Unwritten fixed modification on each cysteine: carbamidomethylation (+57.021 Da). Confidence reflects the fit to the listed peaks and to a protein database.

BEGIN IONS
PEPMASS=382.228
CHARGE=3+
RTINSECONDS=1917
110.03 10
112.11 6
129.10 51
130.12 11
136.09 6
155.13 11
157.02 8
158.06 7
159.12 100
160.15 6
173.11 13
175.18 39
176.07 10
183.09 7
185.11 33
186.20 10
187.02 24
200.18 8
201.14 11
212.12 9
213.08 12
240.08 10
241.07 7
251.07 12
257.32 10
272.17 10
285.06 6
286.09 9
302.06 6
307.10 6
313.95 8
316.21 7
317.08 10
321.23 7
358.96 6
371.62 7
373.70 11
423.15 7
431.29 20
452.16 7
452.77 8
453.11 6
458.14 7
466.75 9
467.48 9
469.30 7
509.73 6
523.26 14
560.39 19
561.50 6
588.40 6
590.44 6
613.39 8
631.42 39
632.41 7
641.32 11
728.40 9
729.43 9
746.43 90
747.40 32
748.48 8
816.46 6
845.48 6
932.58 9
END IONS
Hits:
  VLSVDAEKKR, almost certain
Mods: none
Molecular formula: C49H89N15O16
Monoisotopic mass: 1143.6612 Da
Backbone bonds with an ion: 8 of 9
Neutral mass: 1143.662 Da
Order taken from the database: none
Fragment assignments: 746.43 y6+, 175.18 y1+, 631.42 y5+, 185.11 a2+, 747.40 y6+ M+1, 431.29 y3+, 560.39 y4+, 523.26 y9++, 213.08 b2+, 373.70 y6++, 272.17 a3+, 932.58 y8+, 466.75 y8++, 729.43 y6-NH3+, 728.40 y6-H2O+, 613.39 y5-H2O+, 316.21 y5++, 632.41 y5+ M+1, 561.50 y4+ M+1, 845.48 y7+

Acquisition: Taxonomy: Chlamydomonas reinhardtii. The sample: material: cells; genotype: expressing Venus-3xFLAG-tagged chloroplast protein; treatment: anti-FLAG affinity purification; medium: TP medium, air bubbling, 150 umol photons m-2 s-1 light; extract: FLAG pull-down eluate, in-gel tryptic digest. The digest was prepared with trypsin. Instrument | Orbitrap Fusion Lumos. MS2 resolution: low (0.5 m/z tolerance).